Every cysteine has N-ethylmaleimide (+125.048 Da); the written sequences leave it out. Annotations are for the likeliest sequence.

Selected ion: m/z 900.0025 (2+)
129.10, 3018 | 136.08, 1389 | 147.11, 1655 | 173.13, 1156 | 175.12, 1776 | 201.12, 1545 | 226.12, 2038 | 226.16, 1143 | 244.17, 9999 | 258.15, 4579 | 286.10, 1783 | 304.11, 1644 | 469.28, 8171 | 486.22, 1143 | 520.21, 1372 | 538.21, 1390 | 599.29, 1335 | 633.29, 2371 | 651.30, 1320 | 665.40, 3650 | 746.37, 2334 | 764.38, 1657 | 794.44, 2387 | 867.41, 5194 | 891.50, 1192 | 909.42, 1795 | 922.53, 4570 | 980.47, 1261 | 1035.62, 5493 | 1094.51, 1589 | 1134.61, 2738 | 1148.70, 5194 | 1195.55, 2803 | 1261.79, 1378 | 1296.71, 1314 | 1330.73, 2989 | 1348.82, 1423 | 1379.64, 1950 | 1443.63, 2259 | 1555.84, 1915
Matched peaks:
129.10,y1-H2O
147.11,y1
173.13,internal SI-CO
201.12,internal SI
226.12,internal PQ
226.16,y2-H2O
244.17,y2
258.15,internal KE
286.10,b3-H2O
304.11,b3
469.28,y4
520.21,b5-H2O
538.21,b5
633.29,b6-H2O
651.30,b6
665.40,y6
746.37,b7-H2O
764.38,b7
794.44,y7
922.53,y8
1035.62,y9
1134.61,b10
1148.70,y10
1261.79,y11
1330.73,b12
1348.82,y12
1555.84,b14
Proposed peptides:
#1 SSEFSIILKEPVPQPK: secure, 99%
PTMs: none | Matched intensity: 76% | Backbone bonds with an ion: 11 of 15 | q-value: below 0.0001 | Protein: 1-phosphatidylinositol 4,5-bisphosphate phosphodiesterase gamma (sl, Q9VXH3)

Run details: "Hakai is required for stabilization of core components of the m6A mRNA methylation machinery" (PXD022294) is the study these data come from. Source species: Drosophila melanogaster. Recorded for this sample: strain: S2R+; material: cells; genotype: control knockdown (lacZ dsRNA). Enzyme used for proteolysis: trypsin. MS instrument: Q Exactive Plus | fragmentation: HCD.